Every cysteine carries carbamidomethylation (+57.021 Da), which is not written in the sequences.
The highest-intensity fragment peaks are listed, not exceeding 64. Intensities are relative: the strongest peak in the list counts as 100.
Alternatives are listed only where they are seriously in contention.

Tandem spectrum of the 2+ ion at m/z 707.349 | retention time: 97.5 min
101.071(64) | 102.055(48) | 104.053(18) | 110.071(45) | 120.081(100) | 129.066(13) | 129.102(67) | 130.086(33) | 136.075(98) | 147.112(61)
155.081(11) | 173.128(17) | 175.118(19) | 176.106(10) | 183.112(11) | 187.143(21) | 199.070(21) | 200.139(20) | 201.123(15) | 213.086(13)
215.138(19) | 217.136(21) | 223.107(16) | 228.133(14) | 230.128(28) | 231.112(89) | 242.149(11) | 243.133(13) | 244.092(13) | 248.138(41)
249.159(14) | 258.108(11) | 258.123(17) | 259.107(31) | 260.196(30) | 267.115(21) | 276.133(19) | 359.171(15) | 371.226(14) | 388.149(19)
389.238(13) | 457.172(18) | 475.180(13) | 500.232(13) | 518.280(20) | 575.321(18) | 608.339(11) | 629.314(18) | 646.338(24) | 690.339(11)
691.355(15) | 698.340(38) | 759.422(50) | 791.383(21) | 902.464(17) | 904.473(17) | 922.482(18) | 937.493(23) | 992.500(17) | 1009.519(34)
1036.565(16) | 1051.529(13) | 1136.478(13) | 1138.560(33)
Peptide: QFESYLQEELK 99%
Mods: none
Elemental formula: C64H96N14O22
Matched intensity: 61%
Cleavages seen: 9 of 10
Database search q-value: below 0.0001
Protein's organism: Sparus aurata
Observed mass: 1412.683 Da
Residues whose order the peaks leave open: Q1-F2
Peaks accounted for: 101.071: a(1), 102.055: Imm-E, 120.081: Imm-F, 129.102: y(1)-H2O, 130.086: y(1)-NH3, 136.075: Imm-Y, 147.112: y(1), 215.138: int(EL-CO), 242.149: int(LQ), 243.133: int(EL), 248.138: a(2), 258.108: int(QE), 258.123: b(2)-H2O, 259.107: b(2)-NH3, 260.196: y(2), 276.133: b(2), 371.226: y(3)-H2O, 388.149: b(3)-NH3, 389.238: y(3), 475.180: b(4)-NH3, 500.232: int(LQEE), 518.280: y(4), 629.314: y(5)-NH3, 646.338: y(5), 698.340: precursor-H2O²⁺, 759.422: y(6), 904.473: y(7)-H2O, 922.482: y(7), 1009.519: y(8), 1136.478: b(9)-H2O, 1138.560: y(9)

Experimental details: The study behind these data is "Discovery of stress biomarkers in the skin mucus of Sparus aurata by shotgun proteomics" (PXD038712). Organism of origin: Sparus aurata. The protein sample was treated with trypsin for digestion. For these measurements the instrument was Q Exactive.